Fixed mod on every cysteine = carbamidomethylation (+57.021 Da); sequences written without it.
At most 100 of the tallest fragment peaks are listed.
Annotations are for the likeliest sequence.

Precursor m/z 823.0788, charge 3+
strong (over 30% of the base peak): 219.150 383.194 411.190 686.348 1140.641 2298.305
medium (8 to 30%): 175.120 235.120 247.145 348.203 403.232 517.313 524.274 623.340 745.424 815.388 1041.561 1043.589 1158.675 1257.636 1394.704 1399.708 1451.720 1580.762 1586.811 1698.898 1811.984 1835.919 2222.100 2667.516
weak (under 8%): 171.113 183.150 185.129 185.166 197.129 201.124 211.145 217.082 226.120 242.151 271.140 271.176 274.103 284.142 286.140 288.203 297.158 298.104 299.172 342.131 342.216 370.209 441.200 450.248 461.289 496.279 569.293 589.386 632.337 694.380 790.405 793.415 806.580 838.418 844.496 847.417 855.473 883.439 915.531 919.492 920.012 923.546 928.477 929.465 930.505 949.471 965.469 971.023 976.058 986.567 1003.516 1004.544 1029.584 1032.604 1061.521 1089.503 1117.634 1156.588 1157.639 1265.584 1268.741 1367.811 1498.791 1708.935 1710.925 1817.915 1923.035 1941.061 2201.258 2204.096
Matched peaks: 175.120 = y1; 217.082 = a2; 342.131 = b3; 450.248 = y4; 793.415 = y15^2; 1399.708 = y13; 1498.791 = y14; 1698.898 = y16; 1811.984 = y17; 2204.096 = b20-18; 2222.100 = b20
Sequences that fit:
#1 EDPWQLLSVPGVRPEQADGFAR: probable
PTMs: none | Formula: C110H167N31O34 | Theoretical neutral mass: 2466.2292 Da | Intensity explained: 11% | Bond coverage: 9 of 21 | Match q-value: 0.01 | Protein match: Exonuclease V subunit alpha (SRIMR7_33185, A0ABY3ZA34) | Protein's organism: Streptomyces rimosus | Measured neutral mass: 2466.215 Da | Residues the ladder does not order: E1-P3, W4-Q5, P10-D18, G19-F20

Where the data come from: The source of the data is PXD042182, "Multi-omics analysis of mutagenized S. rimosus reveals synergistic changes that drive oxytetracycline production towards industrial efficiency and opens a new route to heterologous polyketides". The sample was prepared from Streptomyces rimosus subsp. rimosus. The sample: material: cells. The enzyme used for digestion was trypsin. Data acquired on Q Exactive HF. Where isotope peaks gave a fragment's charge, it was converted to its singly charged m/z.